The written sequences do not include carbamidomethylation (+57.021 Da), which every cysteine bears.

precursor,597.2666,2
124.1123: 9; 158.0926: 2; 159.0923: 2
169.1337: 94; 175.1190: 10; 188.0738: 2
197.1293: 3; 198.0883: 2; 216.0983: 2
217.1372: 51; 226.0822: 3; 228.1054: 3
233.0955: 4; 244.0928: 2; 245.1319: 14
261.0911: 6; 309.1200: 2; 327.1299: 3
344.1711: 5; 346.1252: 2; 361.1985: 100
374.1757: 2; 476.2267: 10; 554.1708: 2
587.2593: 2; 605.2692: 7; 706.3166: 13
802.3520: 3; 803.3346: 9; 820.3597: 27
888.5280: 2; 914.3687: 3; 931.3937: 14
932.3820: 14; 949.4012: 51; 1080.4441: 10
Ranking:
1. LMENTEDWR	very strong
Mods: none
Monoisotopic mass: 1192.5183 Da
Precursor error: +0.3 ppm
Intensity explained: 75%
Observed mass: 1192.519 Da
Residues the ladder does not order: none
Ions assigned:
y1-17 158.0926
immonium W 159.0923
y1 175.1190
int(NT-18) 198.0883
int(NT) 216.0983
a2 217.1372
int(EN-18) 226.0822
int(ME-28) 233.0955
int(EN) 244.0928
b2 245.1319
int(ME) 261.0911
y2-17 344.1711
int(TED) 346.1252
y2 361.1985
b3 374.1757
y3 476.2267
y4-18 587.2593
y4 605.2692
y5 706.3166
y6-18 802.3520
y6-17 803.3346
y6 820.3597
y7-18 931.3937
y7-17 932.3820
y7 949.4012
y8 1080.4441

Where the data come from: The sample analysed here came from Homo sapiens. Digestion enzyme: trypsin. Acquired with HCD fragmentation.